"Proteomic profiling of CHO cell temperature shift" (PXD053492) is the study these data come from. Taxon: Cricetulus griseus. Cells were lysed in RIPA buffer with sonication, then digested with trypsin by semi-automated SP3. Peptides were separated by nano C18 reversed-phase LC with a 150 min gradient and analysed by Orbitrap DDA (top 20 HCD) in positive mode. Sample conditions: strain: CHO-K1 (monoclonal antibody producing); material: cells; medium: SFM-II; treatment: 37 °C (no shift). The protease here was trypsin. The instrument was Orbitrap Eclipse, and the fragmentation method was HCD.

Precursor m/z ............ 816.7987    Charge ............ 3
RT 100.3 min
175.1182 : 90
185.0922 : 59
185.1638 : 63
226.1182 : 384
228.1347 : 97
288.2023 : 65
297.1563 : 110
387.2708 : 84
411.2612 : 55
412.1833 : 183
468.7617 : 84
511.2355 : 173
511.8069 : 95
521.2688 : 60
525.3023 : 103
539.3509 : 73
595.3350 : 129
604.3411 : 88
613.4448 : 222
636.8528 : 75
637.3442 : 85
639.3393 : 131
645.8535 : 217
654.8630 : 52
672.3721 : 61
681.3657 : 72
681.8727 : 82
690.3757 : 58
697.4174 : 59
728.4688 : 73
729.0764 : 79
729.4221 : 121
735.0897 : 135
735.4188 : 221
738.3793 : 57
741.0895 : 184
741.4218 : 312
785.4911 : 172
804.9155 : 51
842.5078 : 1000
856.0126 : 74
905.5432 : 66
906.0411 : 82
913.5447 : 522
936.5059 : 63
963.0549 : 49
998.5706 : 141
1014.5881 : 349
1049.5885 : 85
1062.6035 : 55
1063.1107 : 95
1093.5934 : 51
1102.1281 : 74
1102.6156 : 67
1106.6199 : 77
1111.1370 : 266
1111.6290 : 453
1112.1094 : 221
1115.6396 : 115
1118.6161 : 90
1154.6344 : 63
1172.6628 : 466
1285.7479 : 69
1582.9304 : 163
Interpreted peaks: y1+ = 175.1182; internal PS = 185.0922; internal PQ = 226.1182; b3+ = 228.1347; y2+ = 288.2023; internal PQA = 297.1563; y3+ = 387.2708; internal PSLI = 411.2612; internal PQAD = 412.1833; y5+ = 613.4448; y6+ = 728.4688; b8+ = 738.3793; y22+++ = 741.0895; y22+++ 13C = 741.4218; y7+ = 785.4911; y8+ = 842.5078; y17++ = 856.0126; y18++ = 905.5432; y18++ 13C = 906.0411; y9+ = 913.5447; y19++ = 963.0549; y20++ = 998.5706; y10+ = 1014.5881; y21++ = 1062.6035; y21++ 13C = 1063.1107; y22-H2O++ = 1102.1281; y22-NH3++ = 1102.6156; y22++ = 1111.1370; y22++ 13C = 1111.6290; y11+ = 1115.6396; y12+ = 1172.6628; y13+ = 1285.7479; y16+ = 1582.9304
Proposed peptide: AGVPQADVKPSLIGTTAGGDLLVLR (0.99)
Calculated monoisotopic mass: 2447.3748 Da; Precursor mass error: -0.2 ppm; Bond coverage: 19 of 24; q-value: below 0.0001